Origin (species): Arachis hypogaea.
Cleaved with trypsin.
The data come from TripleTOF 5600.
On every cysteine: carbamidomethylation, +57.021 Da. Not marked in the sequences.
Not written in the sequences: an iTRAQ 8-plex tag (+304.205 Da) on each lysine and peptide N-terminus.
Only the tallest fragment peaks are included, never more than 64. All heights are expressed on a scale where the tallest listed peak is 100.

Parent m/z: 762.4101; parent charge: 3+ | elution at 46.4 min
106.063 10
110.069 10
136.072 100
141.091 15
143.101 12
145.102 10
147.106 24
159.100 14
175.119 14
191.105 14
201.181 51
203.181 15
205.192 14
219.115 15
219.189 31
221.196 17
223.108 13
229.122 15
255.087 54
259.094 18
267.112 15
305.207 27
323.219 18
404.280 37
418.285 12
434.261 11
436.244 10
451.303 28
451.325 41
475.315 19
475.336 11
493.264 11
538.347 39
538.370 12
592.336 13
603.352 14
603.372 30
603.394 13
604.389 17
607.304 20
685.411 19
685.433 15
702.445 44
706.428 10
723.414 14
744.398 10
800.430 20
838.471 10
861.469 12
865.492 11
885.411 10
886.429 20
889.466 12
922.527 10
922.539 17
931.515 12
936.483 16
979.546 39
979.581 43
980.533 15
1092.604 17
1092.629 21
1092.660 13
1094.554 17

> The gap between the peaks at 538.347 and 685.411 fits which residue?
Gap of 147.064 observed, consistent with residue mass 147.068 for phenylalanine (F).

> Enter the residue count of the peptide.
15 residues in total.

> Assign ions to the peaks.
451.33 y1 +K | 538.35 y2 +S | 685.41 y3 +F | 800.43 y4 +D | 1094.55 y6 +YM | 404.28 b1 +V | 475.32 b2 +A | 603.37 b3 +Q | 702.45 b4 +V | 865.49 b5 +Y | 922.53 b6 +G | 979.55 b7 +G | 1092.63 b8 +L | 136.07 immonium Y

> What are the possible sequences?
1. VAQVYGGLVYMDFSK - 99%

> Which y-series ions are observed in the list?
y1, y2, y3, y4 and y6.

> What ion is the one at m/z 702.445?
m/z 702.445 is due to b4, that is, the first 4 residues (VAQV), charge 1+.

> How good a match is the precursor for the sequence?
A theoretical m/z of 762.4202 puts the error at -13.2 ppm.